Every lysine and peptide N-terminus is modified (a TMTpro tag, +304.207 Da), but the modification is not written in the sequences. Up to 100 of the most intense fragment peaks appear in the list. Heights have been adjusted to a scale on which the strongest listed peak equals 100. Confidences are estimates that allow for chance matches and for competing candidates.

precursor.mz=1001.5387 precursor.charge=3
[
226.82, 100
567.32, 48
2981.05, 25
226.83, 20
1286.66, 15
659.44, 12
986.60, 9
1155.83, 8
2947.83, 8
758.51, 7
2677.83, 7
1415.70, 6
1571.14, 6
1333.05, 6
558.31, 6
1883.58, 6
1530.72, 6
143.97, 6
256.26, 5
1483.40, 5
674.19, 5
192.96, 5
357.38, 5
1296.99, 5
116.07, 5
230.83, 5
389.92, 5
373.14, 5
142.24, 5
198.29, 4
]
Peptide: LLQVGGNM[Oxidation]LLLDEPTNDLDIETLR - 90%
Formula: C124[13C]7H221N31[15N]2O44S; Calculated mass: 3001.5966 Da; Error: -0.8 ppm; Intensity explained: 15%; Observed mass: 3001.594 Da
Interpreted peaks:
mz,ion
659.44,b3
758.51,b4
986.60,b7
1286.66,y11
1415.70,y12
1530.72,y13

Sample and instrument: Cleaved with trypsin. Mass spectrometer: Orbitrap Fusion Lumos.